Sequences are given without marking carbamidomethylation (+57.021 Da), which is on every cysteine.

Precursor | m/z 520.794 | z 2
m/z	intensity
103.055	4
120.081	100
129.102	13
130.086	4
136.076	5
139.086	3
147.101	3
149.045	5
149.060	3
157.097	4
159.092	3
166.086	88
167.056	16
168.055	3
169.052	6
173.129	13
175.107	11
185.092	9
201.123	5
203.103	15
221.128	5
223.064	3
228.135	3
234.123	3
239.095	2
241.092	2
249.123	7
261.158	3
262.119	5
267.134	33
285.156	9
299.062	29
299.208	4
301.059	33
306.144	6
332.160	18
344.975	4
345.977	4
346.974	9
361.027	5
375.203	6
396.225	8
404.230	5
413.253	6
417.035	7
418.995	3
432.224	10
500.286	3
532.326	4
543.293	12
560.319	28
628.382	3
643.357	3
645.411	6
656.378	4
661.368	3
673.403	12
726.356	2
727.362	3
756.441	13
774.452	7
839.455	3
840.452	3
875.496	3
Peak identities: [(166.086, "y1 +F"), (267.134, "y2 +T"), (299.208, "b3 +KGL"), (413.253, "b4 +N"), (560.319, "b5 +F"), (673.403, "b6 +I"), (774.452, "b7 +T"), (875.496, "b8 +T"), (249.123, "y2-H2O"), (396.225, "b4-NH3"), (543.293, "b5-NH3"), (656.378, "b6-NH3"), (756.441, "b7-H2O"), (532.326, "a5"), (645.411, "a6"), (175.107, "TT-CO internal"), (185.092, "TT-H2O internal"), (203.103, "TT internal"), (228.135, "LN internal"), (234.123, "NF-CO internal"), (261.158, "FI internal"), (262.119, "NF internal"), (285.156, "GLN internal"), (375.203, "LNF internal"), (432.224, "GLNF internal"), (120.081, "Imm-F")]
Call: KGLNFITTF
Confidence: 99%
Modifications: none; Monoisotopic mass: 1039.5702 Da; Cleavages seen: 6 of 8; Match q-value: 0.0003; Cleavage: one end was not made by the enzyme; Order taken from the database: K1-L3

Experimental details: organism=Chlamydomonas reinhardtii. The study asks how different transition zone proteins control the protein composition of cilia in Chlamydomonas reinhardtii. Cilia were isolated from wild type and three transition zone mutants (tctn1, cep290, nphp4) and profiled by label-free proteomics. Sample details: strain: 21gr (CC-1690, mt+); genotype: wild type; material: cilia. Cleaved with trypsin. The instrument in this experiment was Q Exactive HF; ions were fragmented by HCD.